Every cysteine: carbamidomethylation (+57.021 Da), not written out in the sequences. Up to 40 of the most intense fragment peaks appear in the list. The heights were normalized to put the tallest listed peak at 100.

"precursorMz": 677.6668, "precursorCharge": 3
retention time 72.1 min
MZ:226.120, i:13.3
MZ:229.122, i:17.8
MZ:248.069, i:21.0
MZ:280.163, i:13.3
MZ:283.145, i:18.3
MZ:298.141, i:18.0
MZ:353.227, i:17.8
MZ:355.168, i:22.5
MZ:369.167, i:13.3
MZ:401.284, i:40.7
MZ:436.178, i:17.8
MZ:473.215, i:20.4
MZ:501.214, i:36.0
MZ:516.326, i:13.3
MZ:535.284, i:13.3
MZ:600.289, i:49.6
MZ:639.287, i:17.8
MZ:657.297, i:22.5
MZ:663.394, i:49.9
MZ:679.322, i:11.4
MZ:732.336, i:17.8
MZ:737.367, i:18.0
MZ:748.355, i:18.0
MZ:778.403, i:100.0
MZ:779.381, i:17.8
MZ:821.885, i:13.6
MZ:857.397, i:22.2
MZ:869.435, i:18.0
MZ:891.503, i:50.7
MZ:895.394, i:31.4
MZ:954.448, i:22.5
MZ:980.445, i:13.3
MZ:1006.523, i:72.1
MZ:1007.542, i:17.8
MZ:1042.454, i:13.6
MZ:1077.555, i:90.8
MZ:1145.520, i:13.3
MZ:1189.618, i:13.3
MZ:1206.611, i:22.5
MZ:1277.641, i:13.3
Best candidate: CSPGVVGPAEADIDFDIIR, 99%
Error: +0.3 ppm | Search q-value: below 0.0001 | Measured neutral mass: 2029.979 Da
Identified fragments: 401.28 y3 +IIR | 663.39 y5 +FD | 778.40 y6 +D | 891.50 y7 +I | 1006.52 y8 +D | 1077.56 y9 +A | 1206.61 y10 +E | 1277.64 y11 +A | 248.07 b2 +CS | 501.21 b5 +PGV | 600.29 b6 +V | 657.30 b7 +G | 954.45 b10 +PAE | 679.32 y12-NH3 2+ | 639.29 b7-H2O | 226.12 internal-GPA | 298.14 internal-PAE

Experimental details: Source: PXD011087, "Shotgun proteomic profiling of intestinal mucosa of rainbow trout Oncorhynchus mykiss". In terms of species, the sample is from Oncorhynchus mykiss. Sample conditions: material: posterior intestinal mucosa; treatment: mock exposure (sterile tryptic soya broth); time: 3 days post exposure; extract: FASP tryptic digest. Digestion of the proteins employed trypsin. Instrument | TripleTOF 5600.